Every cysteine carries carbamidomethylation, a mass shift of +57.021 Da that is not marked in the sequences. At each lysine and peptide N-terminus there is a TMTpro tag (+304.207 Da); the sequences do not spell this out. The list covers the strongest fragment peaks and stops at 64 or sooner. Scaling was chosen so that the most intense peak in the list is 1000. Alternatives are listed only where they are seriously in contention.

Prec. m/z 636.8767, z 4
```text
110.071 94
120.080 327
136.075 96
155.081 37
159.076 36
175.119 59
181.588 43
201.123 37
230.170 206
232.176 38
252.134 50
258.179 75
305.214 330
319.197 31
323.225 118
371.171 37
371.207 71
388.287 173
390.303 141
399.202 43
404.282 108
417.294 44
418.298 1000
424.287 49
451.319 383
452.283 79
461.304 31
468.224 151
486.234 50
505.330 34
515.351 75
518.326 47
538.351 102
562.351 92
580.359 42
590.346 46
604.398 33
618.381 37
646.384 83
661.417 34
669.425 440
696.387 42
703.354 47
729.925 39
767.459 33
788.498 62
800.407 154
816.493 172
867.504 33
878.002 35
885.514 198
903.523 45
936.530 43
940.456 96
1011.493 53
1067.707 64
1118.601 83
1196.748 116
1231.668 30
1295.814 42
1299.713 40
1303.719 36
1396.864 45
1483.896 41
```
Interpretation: LPPGFSASSTVEKPSK [very high]
Mods: only the fixed ones
Molecular formula: C97[13C]21H193N21[15N]6O33
Precursor error: -0.1 ppm
Explained intensity: 62%
Bonds covered: 12 of 15
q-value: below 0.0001
Protein's organism: Mus musculus
Measured neutral mass: 2543.478 Da
Marked peaks: 451.319 y1 +K | 538.351 y2 +S | 1067.707 y4 +KP | 1196.748 y5 +E | 1295.814 y6 +V | 1396.864 y7 +T | 1483.896 y8 +S | 418.298 b1 +L | 515.351 b2 +P | 669.425 b4 +PG | 816.493 b5 +F | 903.523 b6 +S | 618.381 y3-NH3 | 885.514 b6-H2O | 1231.668 b10-H2O | 390.303 a1 | 788.498 a5 | 155.081 internal PG | 159.076 internal SA | 201.123 internal TV | 252.134 internal PPG | 399.202 internal PPGF | 486.234 internal PPGFS | 562.351 internal EK | 661.417 internal VEK | 120.080 imm. F | 305.214 intact tag

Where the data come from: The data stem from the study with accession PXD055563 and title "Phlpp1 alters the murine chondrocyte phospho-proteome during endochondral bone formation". The sample was taken from Mus musculus. Recorded for this sample: material: chondrocytes; extract: total protein (unenriched); fraction: 06. Enzyme used for proteolysis: trypsin. The instrument was Orbitrap Fusion Lumos.